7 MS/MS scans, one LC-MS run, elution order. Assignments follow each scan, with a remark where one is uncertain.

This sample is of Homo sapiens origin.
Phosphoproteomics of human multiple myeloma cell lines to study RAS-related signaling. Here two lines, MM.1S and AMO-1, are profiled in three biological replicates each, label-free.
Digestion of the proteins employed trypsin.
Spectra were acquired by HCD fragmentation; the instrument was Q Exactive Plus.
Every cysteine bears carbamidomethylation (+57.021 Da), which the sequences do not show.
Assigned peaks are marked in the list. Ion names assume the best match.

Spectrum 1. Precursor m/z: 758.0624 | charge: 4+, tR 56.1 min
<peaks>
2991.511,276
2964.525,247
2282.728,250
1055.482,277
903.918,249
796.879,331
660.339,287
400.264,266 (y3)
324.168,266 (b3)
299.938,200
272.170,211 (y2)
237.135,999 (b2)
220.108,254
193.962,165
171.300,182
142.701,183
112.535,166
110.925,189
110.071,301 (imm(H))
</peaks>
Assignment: VHSPSS[Phospho]QSSETDQENEREQS[Phospho]PEKPR as its M+1 isotope (confidence 0.10) / VHSPSSQS[Phospho]SETDQENEREQS[Phospho]PEKPR as its M+1 isotope (confidence 0.10) / VHSPSSQSS[Phospho]ETDQENEREQS[Phospho]PEKPR as its M+1 isotope (confidence 0.10) / VHSPS[Phospho]SQSSETDQENEREQS[Phospho]PEKPR as its M+1 isotope (confidence 0.10)
Measured neutral mass: 3028.220 Da (M+1 peak)

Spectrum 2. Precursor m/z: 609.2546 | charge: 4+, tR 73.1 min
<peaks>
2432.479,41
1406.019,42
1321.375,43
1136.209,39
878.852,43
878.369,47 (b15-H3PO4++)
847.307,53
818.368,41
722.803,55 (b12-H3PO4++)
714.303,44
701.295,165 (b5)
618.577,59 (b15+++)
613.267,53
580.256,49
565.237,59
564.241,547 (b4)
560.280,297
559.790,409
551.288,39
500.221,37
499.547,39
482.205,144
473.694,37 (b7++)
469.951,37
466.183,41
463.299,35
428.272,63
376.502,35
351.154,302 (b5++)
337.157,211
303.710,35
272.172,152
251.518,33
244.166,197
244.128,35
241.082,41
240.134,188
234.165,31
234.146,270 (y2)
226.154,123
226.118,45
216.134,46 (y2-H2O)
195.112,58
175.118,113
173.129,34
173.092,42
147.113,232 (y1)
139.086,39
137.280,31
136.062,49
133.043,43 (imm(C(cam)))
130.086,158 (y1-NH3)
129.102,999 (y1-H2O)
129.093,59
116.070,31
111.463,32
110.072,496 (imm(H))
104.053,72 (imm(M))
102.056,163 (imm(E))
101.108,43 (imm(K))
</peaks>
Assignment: REYDHMNGSRES[Phospho]PVDCSVSK as its M+1 isotope (confidence 0.75) / REYDHMNGS[Phospho]RESPVDCSVSK as its M+1 isotope (confidence 0.15)
Protein: Friend leukemia integration 1 transcription factor (FLI1, Q01543)
Organism: Homo sapiens
Measured neutral mass: 2432.989 Da (M+1 peak)

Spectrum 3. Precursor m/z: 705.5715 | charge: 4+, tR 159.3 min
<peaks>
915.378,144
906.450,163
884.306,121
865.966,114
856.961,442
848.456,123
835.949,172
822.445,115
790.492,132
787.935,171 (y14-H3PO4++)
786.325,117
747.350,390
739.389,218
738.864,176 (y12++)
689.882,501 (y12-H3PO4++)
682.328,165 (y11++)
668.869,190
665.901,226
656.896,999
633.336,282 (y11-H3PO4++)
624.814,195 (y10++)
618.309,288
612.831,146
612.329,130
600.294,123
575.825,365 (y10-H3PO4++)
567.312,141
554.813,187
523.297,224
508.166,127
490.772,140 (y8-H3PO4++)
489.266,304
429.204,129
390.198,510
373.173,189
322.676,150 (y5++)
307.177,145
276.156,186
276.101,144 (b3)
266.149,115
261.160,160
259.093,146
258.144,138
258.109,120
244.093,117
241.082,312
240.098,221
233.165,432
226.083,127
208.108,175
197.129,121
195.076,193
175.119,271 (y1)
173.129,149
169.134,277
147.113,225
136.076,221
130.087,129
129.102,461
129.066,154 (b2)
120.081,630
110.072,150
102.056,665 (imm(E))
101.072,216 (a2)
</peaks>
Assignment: AGM[Oxidation]SSNQSISS[Phospho]PVLDAVPRT[Phospho]PSRER as its M+1 isotope (confidence 0.30) / AGM[Oxidation]SSNQS[Phospho]ISSPVLDAVPRT[Phospho]PSRER as its M+1 isotope (confidence 0.15) / AGM[Oxidation]SS[Phospho]NQSISSPVLDAVPRT[Phospho]PSRER as its M+1 isotope (confidence 0.10) / AGM[Oxidation]SSNQSIS[Phospho]SPVLDAVPRT[Phospho]PSRER as its M+1 isotope (confidence 0.10)
Measured neutral mass: 2818.257 Da (M+1 peak)

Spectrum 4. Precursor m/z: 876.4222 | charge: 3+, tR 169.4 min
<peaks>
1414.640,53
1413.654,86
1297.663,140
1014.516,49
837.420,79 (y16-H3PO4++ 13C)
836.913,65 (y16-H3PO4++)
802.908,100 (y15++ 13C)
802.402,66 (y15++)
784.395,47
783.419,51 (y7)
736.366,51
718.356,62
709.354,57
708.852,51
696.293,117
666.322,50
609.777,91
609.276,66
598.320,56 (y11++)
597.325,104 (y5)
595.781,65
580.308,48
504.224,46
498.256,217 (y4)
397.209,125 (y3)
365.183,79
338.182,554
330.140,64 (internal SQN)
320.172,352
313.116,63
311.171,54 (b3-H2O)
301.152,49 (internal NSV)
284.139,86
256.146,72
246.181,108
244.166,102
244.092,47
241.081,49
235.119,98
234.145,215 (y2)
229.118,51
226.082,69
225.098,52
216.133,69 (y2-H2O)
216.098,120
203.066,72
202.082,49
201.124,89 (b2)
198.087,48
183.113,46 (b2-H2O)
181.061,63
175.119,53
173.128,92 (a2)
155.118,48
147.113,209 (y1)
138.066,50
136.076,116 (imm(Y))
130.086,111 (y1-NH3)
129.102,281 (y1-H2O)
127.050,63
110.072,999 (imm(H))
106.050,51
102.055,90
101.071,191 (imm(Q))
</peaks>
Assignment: LSQNSVNLS[Phospho]PSSHANNLSVVTYSK as its M+1 isotope (confidence 0.80)
Measured neutral mass: 2626.245 Da (M+1 peak)

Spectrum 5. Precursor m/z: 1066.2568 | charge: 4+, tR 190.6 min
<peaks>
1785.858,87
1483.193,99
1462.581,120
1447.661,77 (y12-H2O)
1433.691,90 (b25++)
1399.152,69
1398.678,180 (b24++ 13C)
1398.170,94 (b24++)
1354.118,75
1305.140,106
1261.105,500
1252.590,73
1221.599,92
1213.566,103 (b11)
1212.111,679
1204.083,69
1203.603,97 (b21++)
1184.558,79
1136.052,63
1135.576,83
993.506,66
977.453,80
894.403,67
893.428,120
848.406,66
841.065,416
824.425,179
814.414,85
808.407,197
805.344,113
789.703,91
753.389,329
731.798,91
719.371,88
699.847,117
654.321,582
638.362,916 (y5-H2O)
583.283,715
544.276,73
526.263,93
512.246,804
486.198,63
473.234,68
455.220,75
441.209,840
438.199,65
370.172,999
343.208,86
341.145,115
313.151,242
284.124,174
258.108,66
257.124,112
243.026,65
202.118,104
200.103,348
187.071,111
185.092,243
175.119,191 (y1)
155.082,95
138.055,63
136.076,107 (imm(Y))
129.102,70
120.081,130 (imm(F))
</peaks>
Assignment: QPAPFSDEIEVDFSKPYVRVTMEEASRGT[Phospho]PCERPVR as its M+2 isotope (confidence 0.10) / QPAPFSDEIEVDFSKPY[Phospho]VRVTMEEASRGTPCERPVR as its M+2 isotope (confidence 0.10) / QPAPFSDEIEVDFSKPYVRVTMEEAS[Phospho]RGTPCERPVR as its M+2 isotope (confidence 0.05)
Measured neutral mass: 4260.998 Da (M+2 peak)

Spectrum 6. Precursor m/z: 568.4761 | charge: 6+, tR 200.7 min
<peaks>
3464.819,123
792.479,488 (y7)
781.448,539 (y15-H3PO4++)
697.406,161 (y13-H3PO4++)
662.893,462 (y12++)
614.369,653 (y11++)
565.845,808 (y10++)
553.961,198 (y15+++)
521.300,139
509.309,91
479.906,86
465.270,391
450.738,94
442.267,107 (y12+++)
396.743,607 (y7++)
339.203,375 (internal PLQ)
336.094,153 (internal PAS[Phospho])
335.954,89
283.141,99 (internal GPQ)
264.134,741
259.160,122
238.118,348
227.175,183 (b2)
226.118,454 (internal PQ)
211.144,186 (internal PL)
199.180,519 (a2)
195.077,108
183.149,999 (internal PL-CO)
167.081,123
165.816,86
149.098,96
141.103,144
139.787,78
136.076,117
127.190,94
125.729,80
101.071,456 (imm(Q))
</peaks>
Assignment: ILEGPQQSLSGSPLQPIPAS[Phospho]PPPQIPPGLRPR as its M+1 isotope (confidence 0.60)
Measured neutral mass: 3404.813 Da (M+1 peak)

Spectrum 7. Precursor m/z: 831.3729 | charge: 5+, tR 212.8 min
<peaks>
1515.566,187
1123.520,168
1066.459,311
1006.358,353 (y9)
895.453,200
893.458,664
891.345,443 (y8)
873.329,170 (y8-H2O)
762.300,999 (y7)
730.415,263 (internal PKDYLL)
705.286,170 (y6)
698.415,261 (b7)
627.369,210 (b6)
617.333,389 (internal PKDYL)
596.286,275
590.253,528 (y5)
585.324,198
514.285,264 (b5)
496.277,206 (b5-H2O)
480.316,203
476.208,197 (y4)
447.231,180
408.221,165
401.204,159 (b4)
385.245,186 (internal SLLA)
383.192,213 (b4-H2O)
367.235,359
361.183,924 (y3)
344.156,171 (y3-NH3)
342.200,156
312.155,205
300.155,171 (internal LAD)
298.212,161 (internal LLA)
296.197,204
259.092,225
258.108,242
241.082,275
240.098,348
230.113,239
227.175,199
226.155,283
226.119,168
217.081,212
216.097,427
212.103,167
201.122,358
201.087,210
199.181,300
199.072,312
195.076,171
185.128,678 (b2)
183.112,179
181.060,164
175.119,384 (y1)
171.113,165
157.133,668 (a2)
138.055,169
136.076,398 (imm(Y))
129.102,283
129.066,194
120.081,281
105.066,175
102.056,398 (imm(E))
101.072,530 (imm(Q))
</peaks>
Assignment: LAESLLALS[Phospho]QQEELADLPKDYLLS[Phospho]ESEDEGDNDGER as its M+1 isotope (confidence 0.30) / LAESLLALSQQEELADLPKDYLLS[Phospho]ES[Phospho]EDEGDNDGER as its M+1 isotope (confidence 0.15) / LAESLLALS[Phospho]QQEELADLPKDYLLSES[Phospho]EDEGDNDGER as its M+1 isotope (confidence 0.15) / LAESLLALS[Phospho]QQEELADLPKDY[Phospho]LLSESEDEGDNDGER as its M+1 isotope (confidence 0.15)
Measured neutral mass: 4151.828 Da (M+1 peak)